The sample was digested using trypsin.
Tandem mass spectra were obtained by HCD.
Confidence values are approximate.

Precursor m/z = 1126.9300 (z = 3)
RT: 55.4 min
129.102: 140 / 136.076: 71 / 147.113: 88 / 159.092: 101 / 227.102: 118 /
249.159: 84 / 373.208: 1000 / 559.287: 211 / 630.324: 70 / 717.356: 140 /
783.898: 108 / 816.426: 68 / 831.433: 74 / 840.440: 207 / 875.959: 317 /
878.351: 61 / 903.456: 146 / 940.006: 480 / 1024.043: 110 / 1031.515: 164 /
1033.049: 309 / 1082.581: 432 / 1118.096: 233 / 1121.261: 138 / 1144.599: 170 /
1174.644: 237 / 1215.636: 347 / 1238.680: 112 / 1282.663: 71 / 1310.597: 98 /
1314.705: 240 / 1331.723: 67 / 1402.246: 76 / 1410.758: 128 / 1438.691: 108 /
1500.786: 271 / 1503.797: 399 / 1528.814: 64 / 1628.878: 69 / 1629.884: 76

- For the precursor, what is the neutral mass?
  In daltons, 3377.768, from (m/z − 1.00728) × 3.

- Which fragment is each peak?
  * 129.102 = y1-H2O
* 136.076 = imm(Y)
* 147.113 = y1
* 159.092 = imm(W)
* 227.102 = int(PE)
* 249.159 = a2
* 373.208 = y3
* 559.287 = y4
* 630.324 = y5
* 717.356 = y6
* 783.898 = b12++
* 816.426 = y7
* 831.433 = b13-H2O++
* 840.440 = b13++
* 875.959 = b14++
* 878.351 = b7
* 903.456 = y8
* 940.006 = b15++
* 1024.043 = b16-H2O++
* 1031.515 = y9
* 1033.049 = b16++
* 1082.581 = b17++
* 1118.096 = b18++
* 1121.261 = parent-NH3+++
* 1144.599 = y10
* 1174.644 = b19++
* 1215.636 = y11
* 1238.680 = b20++
* 1310.597 = b10
* 1314.705 = y12
* 1331.723 = b22++
* 1402.246 = b24-NH3++
* 1410.758 = b24++
* 1438.691 = b11
* 1500.786 = y13
* 1503.797 = b25++
* 1628.878 = y14
* 1629.884 = y14 isotope

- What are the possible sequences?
  1) YIDENQDRYIKKLAKWVAIQSVSAWPEK: 0.99

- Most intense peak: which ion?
  Peak at m/z 373.208, assigned y3: the last 3 residues (PEK), charge 1+.

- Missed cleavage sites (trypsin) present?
  Total missed: 4 (after R8, K11, K12 and K15).

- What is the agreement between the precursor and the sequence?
  The calculated m/z equals 1126.9330; accordingly, the error equals -2.7 ppm.